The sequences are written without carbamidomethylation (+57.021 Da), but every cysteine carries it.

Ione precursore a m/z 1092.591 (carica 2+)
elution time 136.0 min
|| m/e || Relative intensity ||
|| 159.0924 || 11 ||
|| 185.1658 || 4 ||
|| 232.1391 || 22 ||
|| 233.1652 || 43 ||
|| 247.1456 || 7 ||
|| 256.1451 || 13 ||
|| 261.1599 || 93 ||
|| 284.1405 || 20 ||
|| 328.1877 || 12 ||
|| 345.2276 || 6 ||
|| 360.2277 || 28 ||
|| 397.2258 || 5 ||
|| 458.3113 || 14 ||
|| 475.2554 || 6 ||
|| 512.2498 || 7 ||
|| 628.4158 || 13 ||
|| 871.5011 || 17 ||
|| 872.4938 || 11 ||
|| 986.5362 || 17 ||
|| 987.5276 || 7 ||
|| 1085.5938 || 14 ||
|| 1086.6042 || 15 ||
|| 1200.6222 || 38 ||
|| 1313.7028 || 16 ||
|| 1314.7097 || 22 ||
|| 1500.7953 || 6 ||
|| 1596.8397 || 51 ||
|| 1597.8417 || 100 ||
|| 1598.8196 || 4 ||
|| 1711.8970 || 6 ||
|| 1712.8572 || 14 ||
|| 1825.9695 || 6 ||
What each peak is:
232.1391 y2+ +GR
345.2276 y3+ +L
458.3113 y4+ +L
628.4158 y6+ +AV
871.5011 y8+ +QD
986.5362 y9+ +D
1085.5938 y10+ +V
1200.6222 y11+ +D
1596.8397 y14+ +PWL
1711.8970 y15+ +D
261.1599 b2+ +LF
360.2277 b3+ +V
1313.7028 b11+
233.1652 a2+
247.1456 int. FV
256.1451 int. PW-CO
284.1405 int. PW
328.1877 int. VLD
397.2258 int. PWL
475.2554 int. FVLD
512.2498 int. LDPW
159.0924 immonium W
1086.6042 y10+ isotope
1314.7097 b11+ isotope
Proposed sequence: LFVLDPWLDVDQDAVLLGR
Estimated probability: 0.99
Calculated monoisotopic mass: 2183.1627 Da
Explained intensity: 76%
Stretches of unproven order: L1-F2, P6-L8, Q12-D13, A14-V15, G18-R19

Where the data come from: Derived from Microbacterium sp. Recorded for this sample: strain: HG3. Enzyme used for proteolysis: trypsin. Run on Q Exactive HF.